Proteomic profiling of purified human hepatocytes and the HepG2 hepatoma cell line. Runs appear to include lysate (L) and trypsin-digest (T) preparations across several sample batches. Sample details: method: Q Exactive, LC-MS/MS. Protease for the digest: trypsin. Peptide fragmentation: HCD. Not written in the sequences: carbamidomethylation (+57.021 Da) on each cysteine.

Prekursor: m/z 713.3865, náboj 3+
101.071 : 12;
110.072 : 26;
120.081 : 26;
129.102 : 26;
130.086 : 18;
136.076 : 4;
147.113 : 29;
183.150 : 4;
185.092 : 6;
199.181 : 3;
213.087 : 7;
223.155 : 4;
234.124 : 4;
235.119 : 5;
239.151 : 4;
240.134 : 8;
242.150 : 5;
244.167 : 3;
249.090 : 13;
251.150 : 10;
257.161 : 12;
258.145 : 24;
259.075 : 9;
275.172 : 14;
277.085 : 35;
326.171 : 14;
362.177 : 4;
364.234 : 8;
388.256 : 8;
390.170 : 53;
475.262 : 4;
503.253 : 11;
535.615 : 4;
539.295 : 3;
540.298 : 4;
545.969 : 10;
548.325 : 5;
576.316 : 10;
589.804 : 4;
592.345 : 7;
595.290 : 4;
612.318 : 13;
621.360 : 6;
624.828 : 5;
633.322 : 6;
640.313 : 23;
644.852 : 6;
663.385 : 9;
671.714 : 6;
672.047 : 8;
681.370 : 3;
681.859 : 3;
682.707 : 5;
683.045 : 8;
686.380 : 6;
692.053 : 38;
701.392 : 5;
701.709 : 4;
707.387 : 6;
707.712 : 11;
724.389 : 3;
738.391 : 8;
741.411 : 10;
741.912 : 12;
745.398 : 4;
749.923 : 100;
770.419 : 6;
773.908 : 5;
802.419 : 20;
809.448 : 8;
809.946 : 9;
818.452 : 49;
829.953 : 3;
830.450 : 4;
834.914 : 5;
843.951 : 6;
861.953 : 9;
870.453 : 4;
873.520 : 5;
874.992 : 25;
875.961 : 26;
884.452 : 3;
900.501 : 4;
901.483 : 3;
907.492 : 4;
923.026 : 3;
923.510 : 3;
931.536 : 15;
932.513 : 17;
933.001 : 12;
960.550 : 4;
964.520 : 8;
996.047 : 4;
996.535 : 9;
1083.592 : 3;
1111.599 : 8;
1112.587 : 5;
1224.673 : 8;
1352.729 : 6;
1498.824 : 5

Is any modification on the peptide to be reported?
Yes, specifically oxidation on M1.

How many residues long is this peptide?
Peptide length = 19 residues.

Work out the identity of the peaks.
749.923 [y14²⁺], 390.170 [b3], 818.452 [y15²⁺], 692.053 [prec-CH4SO³⁺], 277.085 [b2], 147.113 [y1], 875.961 [b16²⁺], 129.102 [y1-H2O], 120.081 [immonium F], 110.072 [immonium H], 874.992 [y16²⁺], 258.145 [y2-NH3], 640.313 [b5], 802.419 [b15²⁺], 130.086 [y1-NH3], 931.536 [y17²⁺], 275.172 [y2], 326.171 [b3-CH4SO], 612.318 [a5], 249.090 [a2], 741.912 [y14-NH3²⁺ M+1], 257.161 [y2-H2O], 101.071 [immonium Q], 707.712 [prec-NH3³⁺], 503.253 [b4], 576.316 [b5-CH4SO], 741.411 [y14-NH3²⁺], 251.150 [int LH], 663.385 [y6], 809.946 [y15-NH3²⁺], 259.075 [b2-H2O], 388.256 [y3], 738.391 [b13²⁺], 809.448 [y15-H2O²⁺], 364.234 [int LLH], 592.345 [y5], 213.087 [b2-CH4SO], 621.360 [y17³⁺], 707.387 [prec-H2O³⁺], 185.092 [int SP], 633.322 [b11²⁺], 644.852 [y12²⁺], 242.150 [int LQ], 701.392 [y13²⁺], 773.908 [b14²⁺], 1498.824 [y14], 873.520 [y8], 235.119 [int HP], 223.155 [int LH-CO], 960.550 [y9], 362.177 [a3], 996.047 [y18²⁺], 589.804 [b10²⁺], 475.262 [a4], 539.295 [int PLGRD], 923.026 [y17-NH3²⁺]

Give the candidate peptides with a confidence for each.
M[Oxidation]ELLHPLGRDSPIAGFLQK (99%)